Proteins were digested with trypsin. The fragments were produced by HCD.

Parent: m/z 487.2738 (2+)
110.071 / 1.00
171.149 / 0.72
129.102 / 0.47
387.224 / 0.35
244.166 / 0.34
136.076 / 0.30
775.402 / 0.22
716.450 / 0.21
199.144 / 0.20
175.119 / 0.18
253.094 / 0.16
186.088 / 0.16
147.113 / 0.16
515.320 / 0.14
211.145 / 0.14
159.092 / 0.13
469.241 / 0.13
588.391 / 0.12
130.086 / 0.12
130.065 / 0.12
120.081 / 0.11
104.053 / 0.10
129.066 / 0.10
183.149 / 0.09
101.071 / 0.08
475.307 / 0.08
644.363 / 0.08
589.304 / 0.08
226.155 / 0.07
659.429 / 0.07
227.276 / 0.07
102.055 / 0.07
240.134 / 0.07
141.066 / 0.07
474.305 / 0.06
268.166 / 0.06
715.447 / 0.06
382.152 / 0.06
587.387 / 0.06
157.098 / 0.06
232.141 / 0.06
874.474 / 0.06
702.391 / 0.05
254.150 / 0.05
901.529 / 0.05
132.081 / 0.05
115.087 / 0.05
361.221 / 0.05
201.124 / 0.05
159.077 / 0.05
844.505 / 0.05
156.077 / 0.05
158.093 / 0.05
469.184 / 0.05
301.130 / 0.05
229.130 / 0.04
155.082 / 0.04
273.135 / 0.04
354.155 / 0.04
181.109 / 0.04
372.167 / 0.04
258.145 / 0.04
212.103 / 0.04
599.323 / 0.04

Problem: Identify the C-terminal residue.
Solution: Threonine, symbol T.

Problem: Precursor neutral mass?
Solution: With 1.00728 as the proton mass, (m/z − 1.00728) × 2 = 972.533 Da.

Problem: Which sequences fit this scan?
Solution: VVMEKPLGT, probability 99%

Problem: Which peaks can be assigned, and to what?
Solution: 171.149 is a2+, 387.224 is y4+, 775.402 is y7+, 199.144 is b2+, 515.320 is y5+, 104.053 is imm M, 644.363 is y6+, 102.055 is y1-H2O+, 268.166 is int. PLG, 874.474 is y8+, 159.077 is y2-H2O+

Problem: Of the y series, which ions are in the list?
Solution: y4, y5, y6, y7 and y8.